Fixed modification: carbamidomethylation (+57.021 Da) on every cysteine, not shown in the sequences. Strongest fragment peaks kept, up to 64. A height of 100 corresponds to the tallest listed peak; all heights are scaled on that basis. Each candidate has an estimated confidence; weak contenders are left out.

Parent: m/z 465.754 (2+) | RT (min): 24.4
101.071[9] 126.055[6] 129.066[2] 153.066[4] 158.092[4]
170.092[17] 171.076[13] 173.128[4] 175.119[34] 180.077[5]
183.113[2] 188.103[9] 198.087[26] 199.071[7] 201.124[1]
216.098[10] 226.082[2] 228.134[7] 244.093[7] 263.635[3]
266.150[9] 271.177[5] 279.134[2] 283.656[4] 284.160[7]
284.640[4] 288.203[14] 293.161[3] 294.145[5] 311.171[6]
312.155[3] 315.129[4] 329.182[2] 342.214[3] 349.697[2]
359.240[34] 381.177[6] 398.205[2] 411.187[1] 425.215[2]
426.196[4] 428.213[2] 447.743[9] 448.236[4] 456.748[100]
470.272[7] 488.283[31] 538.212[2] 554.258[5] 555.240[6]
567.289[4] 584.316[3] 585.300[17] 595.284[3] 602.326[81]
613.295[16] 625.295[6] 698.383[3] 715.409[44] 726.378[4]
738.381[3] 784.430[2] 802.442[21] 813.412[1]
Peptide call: QSINEAIR, 0.99
Elemental formula: C38H67N13O14 | Calculated monoisotopic mass: 929.4930 Da | Share of listed intensity explained: 80% | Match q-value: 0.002 | Termini: one end was not made by the enzyme
Interpreted peaks: 175.119 -> y1 | 288.203 -> y2 | 359.240 -> y3 | 488.283 -> y4 | 602.326 -> y5 | 715.409 -> y6 | 802.442 -> y7 | 216.098 -> b2 | 329.182 -> b3 | 158.092 -> y1-NH3 | 271.177 -> y2-NH3 | 342.214 -> y3-NH3 | 470.272 -> y4-H2O | 584.316 -> y5-H2O | 585.300 -> y5-NH3 | 698.383 -> y6-NH3 | 349.697 -> y6-NH3++ | 784.430 -> y7-H2O | 198.087 -> b2-H2O | 199.071 -> b2-NH3 | 311.171 -> b3-H2O | 312.155 -> b3-NH3 | 425.215 -> b4-H2O | 426.196 -> b4-NH3 | 554.258 -> b5-H2O | 555.240 -> b5-NH3 | 625.295 -> b6-H2O | 738.381 -> b7-H2O | 101.071 -> a1 | 188.103 -> a2 | 456.748 -> p-H2O++ | 173.128 -> int SI-CO | 183.113 -> int SI-H2O | 201.124 -> int SI | 226.082 -> int NE-H2O | 228.134 -> int IN | 244.093 -> int NE | 315.129 -> int NEA | 428.213 -> int INEA

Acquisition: The sample comes from Sus scrofa domesticus. Sample conditions: material: cerebellar synaptosome AMPA receptor complexes; treatment: GluA4 nanobody (Nb74) pull-down. The digest was prepared with trypsin. MS instrument: Q Exactive Plus | fragmentation: HCD.